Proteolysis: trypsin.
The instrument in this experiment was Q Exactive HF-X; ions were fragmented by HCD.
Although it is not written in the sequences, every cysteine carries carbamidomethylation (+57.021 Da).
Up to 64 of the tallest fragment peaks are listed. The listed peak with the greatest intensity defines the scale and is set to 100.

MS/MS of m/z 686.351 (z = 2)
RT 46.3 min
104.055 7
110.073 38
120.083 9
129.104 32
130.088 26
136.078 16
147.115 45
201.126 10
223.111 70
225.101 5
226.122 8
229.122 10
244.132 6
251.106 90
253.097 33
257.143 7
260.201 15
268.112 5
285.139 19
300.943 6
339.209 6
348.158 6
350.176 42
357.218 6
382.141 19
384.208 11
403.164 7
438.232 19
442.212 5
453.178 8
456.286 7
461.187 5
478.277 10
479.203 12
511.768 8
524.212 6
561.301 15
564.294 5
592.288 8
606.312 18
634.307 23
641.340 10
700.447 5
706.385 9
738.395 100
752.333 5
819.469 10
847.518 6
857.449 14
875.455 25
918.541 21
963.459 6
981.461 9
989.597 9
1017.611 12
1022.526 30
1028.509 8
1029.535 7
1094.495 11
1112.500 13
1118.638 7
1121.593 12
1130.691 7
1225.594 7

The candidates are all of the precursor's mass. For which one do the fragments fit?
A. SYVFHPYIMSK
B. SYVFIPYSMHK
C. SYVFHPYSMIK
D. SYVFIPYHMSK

Selected: C, SYVFHPYSMIK.

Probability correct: 99%
Fragment matches: y1 +K (147.115) | y2 +I (260.201) | y4 +SM (478.277) | y5 +Y (641.340) | y6 +P (738.395) | y7 +H (875.455) | y7^2 (438.232) | y8 +F (1022.526) | y8^2 (511.768) | y9 +V (1121.593) | y9^2 (561.301) | b2 +SY (251.106) | b3 +V (350.176) | b5 +FH (634.307) | b8 +PYS (981.461) | b9 +M (1112.500) | b10 +I (1225.594) | y1-H2O (129.104) | y1-NH3 (130.088) | y7-H2O (857.449) | b8-H2O (963.459) | b9-H2O (1094.495) | a2 (223.111) | a5 (606.312) | int FH-CO (257.143) | int FH (285.139) | int PYS (348.158) | int VFH (384.208) | int PYSM (479.203) | int PYSMI (592.288) | imm(M) (104.055) | imm(H) (110.073) | imm(F) (120.083) | imm(Y) (136.078)
Another precursor seems to contribute: DHEAAFLAGVAAAK, charge 2, m/z 685.87; its peaks: b2 (253.097) | b3 (382.141) | b4 (453.178) | y8 (700.447) | y9 (847.518) | y11 (989.597) | y12 (1118.638)